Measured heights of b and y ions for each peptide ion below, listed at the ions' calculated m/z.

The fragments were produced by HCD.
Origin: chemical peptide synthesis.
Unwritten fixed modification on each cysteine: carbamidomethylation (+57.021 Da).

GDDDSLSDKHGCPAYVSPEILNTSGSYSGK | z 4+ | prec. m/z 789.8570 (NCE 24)
147.113 ... 3 [y1] / 173.056 ... 2 [b2] / 204.134 ... 5 [y2]
291.166 ... 9 [y3] / 393.685 ... 2 [y8++] / 450.707 ... 4 [y9++]
454.230 ... 5 [y4] / 507.249 ... 4 [y10++] / 541.262 ... 5 [y5]
563.791 ... 2 [y11++] / 598.283 ... 27 [y6] / 602.253 ... 4 [b17+++]
644.249 ... 4 [b12++] / 676.838 ... 19 [y13++] / 677.618 ... 7 [b19+++]
685.315 ... 39 [y7] / 715.313 ... 11 [b20+++] / 728.294 ... 7 [b14++]
753.007 ... 8 [b21+++] / 784.714 ... 18 [y22+++] / 786.363 ... 76 [y8]
809.826 ... 15 [b15++] / 824.704 ... 10 [b23+++] / 859.360 ... 32 [b16++]
900.406 ... 49 [y9] / 902.876 ... 51 [b17++] / 995.457 ... 7 [y28+++]
1013.490 ... 20 [y10] / 1015.480 ... 8 [y19++] / 1015.923 ... 100 [b19++]
1072.465 ... 56 [b20++] / 1129.008 ... 9 [b21++]

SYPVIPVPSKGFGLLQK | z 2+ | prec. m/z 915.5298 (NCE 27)
147.113 ... 9 [y1] / 275.171 ... 3 [y2] / 348.155 ... 13 [b3]
447.224 ... 28 [b4] / 537.819 ... 5 [y10++] / 560.308 ... 15 [b5]
635.880 ... 13 [y12++] / 692.422 ... 10 [y13++] / 762.451 ... 6 [y7]
790.482 ... 58 [y15++] / 1074.631 ... 28 [y10] / 1270.752 ... 100 [y12]
1383.836 ... 6 [y13]

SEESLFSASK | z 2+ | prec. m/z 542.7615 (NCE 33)
147.113 ... 47 [y1] / 217.082 ... 100 [b2] / 234.145 ... 16 [y2]
305.182 ... 15 [y3] / 346.124 ... 17 [b3] / 370.203 ... 4 [y7++]
392.214 ... 37 [y4] / 433.157 ... 6 [b4] / 539.282 ... 50 [y5]
652.366 ... 18 [y6] / 739.398 ... 56 [y7] / 868.441 ... 67 [y8]

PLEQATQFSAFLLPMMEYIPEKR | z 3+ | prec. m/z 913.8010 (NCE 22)
211.144 ... 28 [b2] / 340.187 ... 18 [b3] / 468.245 ... 15 [b4]
529.309 ... 30 [y4] / 539.282 ... 30 [b5] / 647.320 ... 98 [y10++]
805.457 ... 18 [y6] / 912.973 ... 21 [y15++] / 934.499 ... 23 [y7]
986.507 ... 25 [y16++] / 1065.540 ... 29 [y8] / 1073.526 ... 24 [b10]
1101.060 ... 41 [y18++] / 1200.608 ... 42 [y20++] / 1220.595 ... 38 [b11]
1265.129 ... 24 [y21++] / 1293.633 ... 100 [y10] / 1333.679 ... 32 [b12]
1446.763 ... 28 [b13]

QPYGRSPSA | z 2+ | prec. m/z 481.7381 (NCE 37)
177.087 ... 4 [y2] / 274.140 ... 15 [y3] / 361.172 ... 4 [y4]
437.214 ... 31 [b8++] / 517.273 ... 4 [y5] / 574.294 ... 40 [y6]
737.358 ... 100 [y7] / 834.410 ... 7 [y8]

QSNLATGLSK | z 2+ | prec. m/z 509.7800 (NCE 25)
147.113 ... 21 [y1] / 216.098 ... 19 [b2] / 234.145 ... 23 [y2]
330.141 ... 3 [b3] / 347.229 ... 4 [y3] / 402.235 ... 3 [y8++]
404.250 ... 27 [y4] / 443.225 ... 5 [b4] / 445.751 ... 2 [y9++]
505.298 ... 70 [y5] / 514.262 ... 2 [b5] / 576.335 ... 100 [y6]
689.419 ... 19 [y7] / 803.462 ... 30 [y8] / 890.494 ... 17 [y9]

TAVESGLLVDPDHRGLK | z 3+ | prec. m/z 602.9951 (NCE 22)
147.113 ... 5 [y1] / 173.092 ... 48 [b2] / 272.160 ... 15 [b3]
305.693 ... 2 [y5++] / 401.203 ... 8 [b4] / 411.733 ... 12 [y7++]
488.235 ... 3 [b5] / 518.780 ... 3 [y9++] / 631.864 ... 4 [y11++]
660.375 ... 16 [y12++] / 703.891 ... 44 [y13++] / 745.884 ... 6 [b14++]
768.412 ... 75 [y14++] / 817.947 ... 100 [y15++] / 822.458 ... 4 [y7]
853.465 ... 8 [y16++]

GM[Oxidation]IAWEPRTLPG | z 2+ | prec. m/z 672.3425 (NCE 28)
173.092 ... 84 [y2] / 205.064 ... 100 [b2] / 286.176 ... 2 [y3]
318.148 ... 56 [b3] / 389.185 ... 27 [b4] / 478.253 ... 1 [y8++]
529.758 ... 3 [b9++] / 543.325 ... 2 [y5] / 570.314 ... 1 [y10++]
575.265 ... 8 [b5] / 586.300 ... 3 [b10++] / 634.826 ... 1 [b11++]
640.378 ... 87 [y6] / 643.832 ... 1 [y11++] / 704.307 ... 5 [b6]
769.420 ... 39 [y7] / 801.360 ... 1 [b7] / 955.500 ... 98 [y8]
1026.537 ... 69 [y9] / 1058.509 ... 5 [b9] / 1139.621 ... 32 [y10]
1171.593 ... 38 [b10]

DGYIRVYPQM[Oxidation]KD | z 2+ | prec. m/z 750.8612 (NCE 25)
262.140 ... 26 [y2] / 336.119 ... 7 [b3] / 409.175 ... 16 [y3]
434.222 ... 1 [b7++] / 449.203 ... 1 [b4] / 482.748 ... 2 [b8++]
526.763 ... 1 [y8++] / 537.234 ... 3 [y4] / 546.777 ... 6 [b9++]
583.305 ... 3 [y9++] / 605.304 ... 8 [b5] / 620.295 ... 10 [b10++]
634.286 ... 64 [y5] / 664.837 ... 3 [y10++] / 684.342 ... 10 [b11++]
693.348 ... 86 [y11++] / 704.373 ... 14 [b6] / 797.350 ... 9 [y6]
867.436 ... 100 [b7] / 896.418 ... 3 [y7] / 964.489 ... 3 [b8]
1052.519 ... 3 [y8] / 1092.547 ... 23 [b9] / 1165.603 ... 2 [y9]
1239.583 ... 20 [b10]